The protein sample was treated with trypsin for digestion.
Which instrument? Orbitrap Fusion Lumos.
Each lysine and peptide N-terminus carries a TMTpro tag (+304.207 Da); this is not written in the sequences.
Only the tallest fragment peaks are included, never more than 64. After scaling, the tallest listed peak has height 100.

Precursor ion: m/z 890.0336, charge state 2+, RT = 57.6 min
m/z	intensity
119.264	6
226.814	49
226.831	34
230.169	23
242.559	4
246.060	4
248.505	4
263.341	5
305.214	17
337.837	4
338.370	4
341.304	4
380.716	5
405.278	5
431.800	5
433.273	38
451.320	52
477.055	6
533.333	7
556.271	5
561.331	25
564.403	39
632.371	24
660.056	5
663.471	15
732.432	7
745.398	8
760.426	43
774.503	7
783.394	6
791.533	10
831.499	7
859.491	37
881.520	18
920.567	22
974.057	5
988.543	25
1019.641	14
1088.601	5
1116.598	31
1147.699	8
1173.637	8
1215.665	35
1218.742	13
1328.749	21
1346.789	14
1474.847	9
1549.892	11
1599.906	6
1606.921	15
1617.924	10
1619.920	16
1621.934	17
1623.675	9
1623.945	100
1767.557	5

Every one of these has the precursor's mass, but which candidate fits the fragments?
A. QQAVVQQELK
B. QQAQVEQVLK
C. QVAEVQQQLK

QQAQVEQVLK, listed as B. Compare the matched b and y ions: 10 for A, 18 for B and 8 for C.

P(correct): 0.99
Annotated peaks:
m/z 451.320: y1
m/z 564.403: y2
m/z 663.471: y3
m/z 791.533: y4
m/z 920.567: y5
m/z 1019.641: y6
m/z 1147.699: y7
m/z 1218.742: y8
m/z 1346.789: y9
m/z 433.273: b1
m/z 561.331: b2
m/z 632.371: b3
m/z 760.426: b4
m/z 859.491: b5
m/z 988.543: b6
m/z 1116.598: b7
m/z 1215.665: b8
m/z 1328.749: b9
m/z 774.503: y4-17
m/z 405.278: a1
m/z 533.333: a2
m/z 732.432: a4
m/z 831.499: a5
m/z 1088.601: a7
m/z 881.520: p-17^2
m/z 305.214: intact tag